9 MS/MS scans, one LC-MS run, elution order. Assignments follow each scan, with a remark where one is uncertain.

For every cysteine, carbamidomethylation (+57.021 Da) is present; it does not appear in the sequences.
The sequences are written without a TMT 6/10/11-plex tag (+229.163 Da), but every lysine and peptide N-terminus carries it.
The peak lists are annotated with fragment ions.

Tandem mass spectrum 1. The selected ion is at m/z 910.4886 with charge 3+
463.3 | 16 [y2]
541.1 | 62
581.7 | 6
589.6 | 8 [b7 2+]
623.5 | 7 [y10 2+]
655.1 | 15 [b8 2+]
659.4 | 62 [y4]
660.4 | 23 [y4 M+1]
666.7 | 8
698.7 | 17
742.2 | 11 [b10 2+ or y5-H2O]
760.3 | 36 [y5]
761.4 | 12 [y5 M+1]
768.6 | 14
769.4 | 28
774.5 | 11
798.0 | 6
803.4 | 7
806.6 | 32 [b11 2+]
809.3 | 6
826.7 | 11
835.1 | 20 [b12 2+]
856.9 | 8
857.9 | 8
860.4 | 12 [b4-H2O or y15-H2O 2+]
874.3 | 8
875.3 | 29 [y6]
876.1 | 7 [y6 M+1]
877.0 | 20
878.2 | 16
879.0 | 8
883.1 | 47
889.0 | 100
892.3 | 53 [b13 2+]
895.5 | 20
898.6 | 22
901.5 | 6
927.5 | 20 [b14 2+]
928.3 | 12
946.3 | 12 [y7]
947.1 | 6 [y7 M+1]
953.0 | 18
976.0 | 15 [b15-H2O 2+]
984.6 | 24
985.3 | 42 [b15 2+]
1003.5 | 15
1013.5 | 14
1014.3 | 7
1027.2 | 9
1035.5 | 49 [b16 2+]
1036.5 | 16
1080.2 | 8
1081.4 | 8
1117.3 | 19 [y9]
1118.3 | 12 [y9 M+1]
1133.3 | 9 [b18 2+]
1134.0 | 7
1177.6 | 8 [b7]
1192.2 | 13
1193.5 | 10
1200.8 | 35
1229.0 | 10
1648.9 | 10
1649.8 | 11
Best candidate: KGSM[+15.9949]ISVMSSEGNADTPVSK isolated at M+1, moderate, 75%; else KGSMISVM[+15.9949]SSEGNADTPVSK isolated at M+1, very low, 25%
Positional isomers that this scan does not fully resolve.

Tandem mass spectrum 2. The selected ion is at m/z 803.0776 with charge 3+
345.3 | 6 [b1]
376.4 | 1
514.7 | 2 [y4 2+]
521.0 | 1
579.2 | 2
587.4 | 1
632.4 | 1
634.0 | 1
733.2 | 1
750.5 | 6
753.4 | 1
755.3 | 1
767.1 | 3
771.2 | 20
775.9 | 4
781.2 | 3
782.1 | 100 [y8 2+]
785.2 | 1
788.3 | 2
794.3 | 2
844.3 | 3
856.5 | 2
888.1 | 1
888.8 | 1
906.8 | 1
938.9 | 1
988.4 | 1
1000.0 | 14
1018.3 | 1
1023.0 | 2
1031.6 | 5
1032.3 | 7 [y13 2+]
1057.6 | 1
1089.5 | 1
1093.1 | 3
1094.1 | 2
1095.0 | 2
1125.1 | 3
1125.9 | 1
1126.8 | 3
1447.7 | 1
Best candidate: N[+0.9840]SVTPDMM[+15.9949]EEMYKK, low, 45%; else N[+0.9840]SVTPDM[+15.9949]MEEMYKK, low, 40%; else N[+0.9840]SVTPDMMEEM[+15.9949]YKK, very low, 10%
Positional isomers that this scan does not fully resolve.

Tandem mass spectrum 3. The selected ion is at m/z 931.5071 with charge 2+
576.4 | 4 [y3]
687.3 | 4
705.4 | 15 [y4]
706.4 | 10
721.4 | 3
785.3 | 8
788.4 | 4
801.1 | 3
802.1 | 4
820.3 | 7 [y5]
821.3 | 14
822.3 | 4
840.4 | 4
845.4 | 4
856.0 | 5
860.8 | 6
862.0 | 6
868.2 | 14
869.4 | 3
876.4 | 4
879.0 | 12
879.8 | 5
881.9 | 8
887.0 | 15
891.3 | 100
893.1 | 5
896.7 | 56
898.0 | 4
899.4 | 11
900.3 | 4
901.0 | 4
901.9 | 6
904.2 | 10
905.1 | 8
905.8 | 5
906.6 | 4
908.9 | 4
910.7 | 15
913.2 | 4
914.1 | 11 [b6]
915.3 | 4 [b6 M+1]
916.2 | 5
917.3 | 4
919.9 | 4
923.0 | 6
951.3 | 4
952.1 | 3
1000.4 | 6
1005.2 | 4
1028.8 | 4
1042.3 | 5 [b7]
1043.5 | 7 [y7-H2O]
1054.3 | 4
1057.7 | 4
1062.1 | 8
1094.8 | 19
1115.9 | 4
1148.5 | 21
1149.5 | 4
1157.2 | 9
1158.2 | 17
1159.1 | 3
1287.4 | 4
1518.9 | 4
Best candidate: DGVWNLQN[+0.9840]EVTK, high, 90%
Modified residues: deamidation on N8 | Precursor mass error: +0.5 ppm | Share of listed intensity explained: 9% | Order not fixed by the main ion series: D1-L6, V10-K12

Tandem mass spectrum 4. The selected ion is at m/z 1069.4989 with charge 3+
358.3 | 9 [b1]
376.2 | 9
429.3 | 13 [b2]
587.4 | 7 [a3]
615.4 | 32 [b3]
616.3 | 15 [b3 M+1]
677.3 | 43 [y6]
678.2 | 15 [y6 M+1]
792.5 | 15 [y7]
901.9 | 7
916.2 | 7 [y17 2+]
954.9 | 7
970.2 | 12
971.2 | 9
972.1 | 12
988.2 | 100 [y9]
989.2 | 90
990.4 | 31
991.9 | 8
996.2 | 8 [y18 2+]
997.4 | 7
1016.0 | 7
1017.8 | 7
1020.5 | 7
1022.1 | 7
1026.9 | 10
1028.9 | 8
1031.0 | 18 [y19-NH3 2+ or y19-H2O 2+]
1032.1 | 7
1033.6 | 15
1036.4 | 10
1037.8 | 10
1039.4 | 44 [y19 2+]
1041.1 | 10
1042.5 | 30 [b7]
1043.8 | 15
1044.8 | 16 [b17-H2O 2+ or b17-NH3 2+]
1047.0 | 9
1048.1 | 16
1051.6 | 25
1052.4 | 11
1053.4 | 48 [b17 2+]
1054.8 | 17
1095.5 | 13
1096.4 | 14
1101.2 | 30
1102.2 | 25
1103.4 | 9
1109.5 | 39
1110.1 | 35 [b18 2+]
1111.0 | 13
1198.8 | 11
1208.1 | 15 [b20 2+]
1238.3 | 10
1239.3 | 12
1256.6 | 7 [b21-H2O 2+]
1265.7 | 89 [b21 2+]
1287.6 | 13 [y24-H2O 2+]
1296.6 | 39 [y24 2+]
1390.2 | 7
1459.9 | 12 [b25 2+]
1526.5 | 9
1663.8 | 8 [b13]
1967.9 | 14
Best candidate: QAWPQN[+0.9840]SSSCGTEGTFHLPVDTGTENR, low, 60%; else QAWPQ[+0.9840]NSSSCGTEGTFHLPVDTGTENR, very low, 15%; else QAWPQNSSSCGTEGTFHLPVDTGTENR isolated at M+1, very low, 5%

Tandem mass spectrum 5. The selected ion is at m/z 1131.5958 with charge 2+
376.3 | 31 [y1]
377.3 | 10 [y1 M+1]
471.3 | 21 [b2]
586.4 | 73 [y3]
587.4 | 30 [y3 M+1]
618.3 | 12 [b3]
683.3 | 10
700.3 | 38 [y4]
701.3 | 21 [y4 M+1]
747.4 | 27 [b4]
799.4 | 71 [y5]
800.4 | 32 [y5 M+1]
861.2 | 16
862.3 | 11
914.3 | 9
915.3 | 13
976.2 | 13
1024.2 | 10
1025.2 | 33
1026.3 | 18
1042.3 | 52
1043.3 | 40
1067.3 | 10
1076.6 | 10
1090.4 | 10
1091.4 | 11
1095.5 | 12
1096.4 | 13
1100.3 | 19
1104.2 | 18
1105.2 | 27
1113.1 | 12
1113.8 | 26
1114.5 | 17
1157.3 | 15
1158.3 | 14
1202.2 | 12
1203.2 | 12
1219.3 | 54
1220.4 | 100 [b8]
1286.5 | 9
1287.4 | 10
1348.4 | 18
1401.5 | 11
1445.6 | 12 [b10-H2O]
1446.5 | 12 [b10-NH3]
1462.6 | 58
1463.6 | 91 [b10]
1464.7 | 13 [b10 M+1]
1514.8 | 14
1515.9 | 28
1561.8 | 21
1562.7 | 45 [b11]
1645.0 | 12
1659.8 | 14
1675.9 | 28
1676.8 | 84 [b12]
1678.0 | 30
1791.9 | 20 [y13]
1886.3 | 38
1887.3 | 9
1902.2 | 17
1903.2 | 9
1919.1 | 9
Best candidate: IQFENN[+0.9840]EDQDVNPLK, moderate, 70%; else IQFEN[+0.9840]NEDQDVNPLK, very low, 15%

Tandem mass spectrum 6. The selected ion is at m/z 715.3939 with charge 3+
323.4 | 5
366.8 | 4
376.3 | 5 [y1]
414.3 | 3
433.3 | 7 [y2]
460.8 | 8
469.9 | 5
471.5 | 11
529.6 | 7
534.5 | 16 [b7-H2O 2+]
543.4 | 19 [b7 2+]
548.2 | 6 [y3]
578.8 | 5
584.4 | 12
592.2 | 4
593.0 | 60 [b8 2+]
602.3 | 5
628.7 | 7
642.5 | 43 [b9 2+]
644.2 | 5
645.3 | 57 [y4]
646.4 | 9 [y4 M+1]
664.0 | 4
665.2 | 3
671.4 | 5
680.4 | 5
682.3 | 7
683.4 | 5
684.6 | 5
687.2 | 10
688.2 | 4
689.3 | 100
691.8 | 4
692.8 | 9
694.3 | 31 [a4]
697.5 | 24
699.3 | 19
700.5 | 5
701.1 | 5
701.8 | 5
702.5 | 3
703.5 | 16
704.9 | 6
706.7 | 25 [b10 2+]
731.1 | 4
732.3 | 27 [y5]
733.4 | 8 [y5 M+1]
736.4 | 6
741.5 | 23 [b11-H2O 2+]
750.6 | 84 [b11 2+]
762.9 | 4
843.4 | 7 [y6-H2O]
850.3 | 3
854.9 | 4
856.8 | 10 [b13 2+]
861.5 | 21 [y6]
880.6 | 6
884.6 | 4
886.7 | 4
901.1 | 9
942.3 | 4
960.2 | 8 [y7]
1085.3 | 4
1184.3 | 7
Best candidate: EHIIDTFVVESPN[+0.9840]GK, very high, 98%
Modified residues: deamidation on N13 | Precursor mass error: +1.5 ppm | Share of listed intensity explained: 55% | Order not fixed by the main ion series: E1-F7

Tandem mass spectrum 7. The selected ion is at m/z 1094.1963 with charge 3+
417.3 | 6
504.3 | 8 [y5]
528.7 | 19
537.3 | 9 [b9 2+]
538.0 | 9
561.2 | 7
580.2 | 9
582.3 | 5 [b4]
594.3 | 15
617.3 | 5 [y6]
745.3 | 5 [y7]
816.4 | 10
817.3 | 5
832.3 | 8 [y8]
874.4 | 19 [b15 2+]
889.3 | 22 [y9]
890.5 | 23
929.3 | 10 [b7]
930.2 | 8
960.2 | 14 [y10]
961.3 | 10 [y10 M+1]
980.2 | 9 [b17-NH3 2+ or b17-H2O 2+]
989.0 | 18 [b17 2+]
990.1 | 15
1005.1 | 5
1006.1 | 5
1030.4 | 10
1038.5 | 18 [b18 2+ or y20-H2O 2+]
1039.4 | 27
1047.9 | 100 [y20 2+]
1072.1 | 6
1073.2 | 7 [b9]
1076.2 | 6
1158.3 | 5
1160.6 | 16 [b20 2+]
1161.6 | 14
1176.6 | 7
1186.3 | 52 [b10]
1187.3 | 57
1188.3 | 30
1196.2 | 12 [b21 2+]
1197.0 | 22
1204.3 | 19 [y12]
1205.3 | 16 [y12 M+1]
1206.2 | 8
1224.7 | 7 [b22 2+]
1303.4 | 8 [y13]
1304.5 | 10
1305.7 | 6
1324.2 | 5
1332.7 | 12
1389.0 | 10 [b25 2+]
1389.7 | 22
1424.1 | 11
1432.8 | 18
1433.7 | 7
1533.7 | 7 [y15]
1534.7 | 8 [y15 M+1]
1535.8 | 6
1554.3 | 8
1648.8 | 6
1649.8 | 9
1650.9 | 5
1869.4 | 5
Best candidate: SGAHSFISGLPQGYDTEVDEAGSQLSGGQR isolated at M+1, moderate, 70%; else SGAHSFISGLPQGYDTEVDEAGSQ[+0.9840]LSGGQR, very low, 15%

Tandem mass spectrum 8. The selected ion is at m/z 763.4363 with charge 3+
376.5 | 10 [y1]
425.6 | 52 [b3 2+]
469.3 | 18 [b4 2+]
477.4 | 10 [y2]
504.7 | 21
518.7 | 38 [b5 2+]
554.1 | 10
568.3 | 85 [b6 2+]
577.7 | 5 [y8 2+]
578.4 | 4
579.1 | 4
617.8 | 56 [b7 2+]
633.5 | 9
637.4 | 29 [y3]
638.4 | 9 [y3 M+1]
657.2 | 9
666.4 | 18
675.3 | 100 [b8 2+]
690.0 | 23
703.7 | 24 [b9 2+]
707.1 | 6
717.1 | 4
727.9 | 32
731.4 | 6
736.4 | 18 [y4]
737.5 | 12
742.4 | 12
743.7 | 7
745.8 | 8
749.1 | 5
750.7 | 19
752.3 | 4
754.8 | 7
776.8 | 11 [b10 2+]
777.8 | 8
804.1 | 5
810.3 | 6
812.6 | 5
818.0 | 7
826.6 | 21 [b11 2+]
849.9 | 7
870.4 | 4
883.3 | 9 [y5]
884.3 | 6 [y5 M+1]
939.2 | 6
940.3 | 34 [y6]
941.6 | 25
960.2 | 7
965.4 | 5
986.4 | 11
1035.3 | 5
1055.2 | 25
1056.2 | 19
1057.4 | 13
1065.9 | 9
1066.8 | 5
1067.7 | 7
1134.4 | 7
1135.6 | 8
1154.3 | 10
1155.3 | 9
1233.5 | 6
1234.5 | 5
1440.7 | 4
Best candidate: KFDSVVVN[+0.9840]GFVCTK, moderate, 70%

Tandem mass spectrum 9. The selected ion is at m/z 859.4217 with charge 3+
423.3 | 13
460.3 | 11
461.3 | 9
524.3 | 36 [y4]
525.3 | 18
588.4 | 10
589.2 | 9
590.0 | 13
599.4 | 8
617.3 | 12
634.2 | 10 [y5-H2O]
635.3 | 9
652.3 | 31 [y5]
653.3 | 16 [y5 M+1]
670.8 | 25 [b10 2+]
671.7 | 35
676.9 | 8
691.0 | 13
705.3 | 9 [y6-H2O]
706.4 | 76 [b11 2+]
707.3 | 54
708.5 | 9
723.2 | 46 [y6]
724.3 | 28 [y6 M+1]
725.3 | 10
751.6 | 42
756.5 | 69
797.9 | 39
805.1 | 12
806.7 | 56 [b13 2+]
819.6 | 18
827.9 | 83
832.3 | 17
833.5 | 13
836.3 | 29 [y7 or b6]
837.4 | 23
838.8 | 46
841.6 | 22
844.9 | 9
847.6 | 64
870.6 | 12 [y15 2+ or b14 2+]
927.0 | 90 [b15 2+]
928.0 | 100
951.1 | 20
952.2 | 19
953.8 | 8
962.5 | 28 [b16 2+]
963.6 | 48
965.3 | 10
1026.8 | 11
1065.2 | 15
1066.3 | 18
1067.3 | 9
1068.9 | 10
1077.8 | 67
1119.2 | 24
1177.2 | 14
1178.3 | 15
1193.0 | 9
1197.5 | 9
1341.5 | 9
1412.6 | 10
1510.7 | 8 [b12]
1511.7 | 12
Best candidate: ASYGVEDPEYAVTQLAQTTM[+15.9949]R isolated at M+1, low, 55%; else ASYGVEDPEYAVTQLAQ[+0.9840]TTM[+15.9949]R, very low, 25%
The 1 Da shift has two readings: isotope or deamidation.

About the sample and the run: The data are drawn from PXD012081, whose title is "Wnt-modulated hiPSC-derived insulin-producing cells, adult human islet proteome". Sample origin: Homo sapiens. Conditions of this sample: run type: fraction series; material: hiPSC-derived pancreatic endocrine cells and adult pancreatic islets (mixed in TMT pool); extract: basic pH reversed-phase peptide fraction. Enzyme used for proteolysis: trypsin. Peptides were fragmented with CID and the spectra were recorded on Orbitrap Fusion. Fragment tolerance: 0.5 m/z.